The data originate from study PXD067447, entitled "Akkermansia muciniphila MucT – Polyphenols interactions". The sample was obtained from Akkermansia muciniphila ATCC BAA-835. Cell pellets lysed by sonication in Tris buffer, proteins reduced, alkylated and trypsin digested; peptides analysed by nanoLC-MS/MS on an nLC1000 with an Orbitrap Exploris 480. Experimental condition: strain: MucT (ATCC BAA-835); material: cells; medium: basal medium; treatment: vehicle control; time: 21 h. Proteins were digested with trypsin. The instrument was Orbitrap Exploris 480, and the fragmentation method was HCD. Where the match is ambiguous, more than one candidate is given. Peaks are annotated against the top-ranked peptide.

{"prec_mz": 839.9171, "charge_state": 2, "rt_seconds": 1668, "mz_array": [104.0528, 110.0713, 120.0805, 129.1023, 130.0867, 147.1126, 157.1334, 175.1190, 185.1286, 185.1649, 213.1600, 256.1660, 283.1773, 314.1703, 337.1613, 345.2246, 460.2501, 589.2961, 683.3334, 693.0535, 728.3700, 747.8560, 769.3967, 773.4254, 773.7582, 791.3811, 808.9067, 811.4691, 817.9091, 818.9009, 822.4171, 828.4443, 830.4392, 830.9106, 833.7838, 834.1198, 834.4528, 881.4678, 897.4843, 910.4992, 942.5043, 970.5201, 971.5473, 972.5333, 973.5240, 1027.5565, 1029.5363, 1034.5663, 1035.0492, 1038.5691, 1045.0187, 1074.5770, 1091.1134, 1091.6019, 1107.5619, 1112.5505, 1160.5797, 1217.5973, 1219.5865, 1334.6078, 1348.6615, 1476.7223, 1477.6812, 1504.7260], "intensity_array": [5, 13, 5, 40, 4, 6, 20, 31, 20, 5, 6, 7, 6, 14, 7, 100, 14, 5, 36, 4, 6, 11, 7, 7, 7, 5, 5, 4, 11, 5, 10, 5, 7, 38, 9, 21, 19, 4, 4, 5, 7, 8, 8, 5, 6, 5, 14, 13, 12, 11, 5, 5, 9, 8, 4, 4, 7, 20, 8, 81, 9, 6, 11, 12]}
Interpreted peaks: 175.1190 y1 +R, 345.2246 y3 +GL, 460.2501 y4 +D, 589.2961 y5 +E, 683.3334 y12²⁺, 747.8560 y13²⁺ +E, 185.1286 b2 +AI, 314.1703 b3 +E, 1219.5865 b11, 1334.6078 b12 +D, 1504.7260 b14 +GL, 728.3700 y6-NH3, 942.5043 y8-NH3, 1029.5363 y9-NH3, 1160.5797 y10-NH3, 1217.5973 y11-NH3, 1477.6812 y13-NH3, 157.1334 a2, 1476.7223 a14, 830.9106 prec-H2O²⁺, 104.0528 imm M
Sequence: AIEMGMSTLREDGLR [probable]
Mods: none | Molecular formula: C68H119N21O24S2 | Precursor error: +1.1 ppm | Protein: Type II secretion system protein E (Amuc_1585, B2ULL8) | Protein positions: 522-536 | Order not shown by the fragments: A1-I2, M4-R10, G13-L14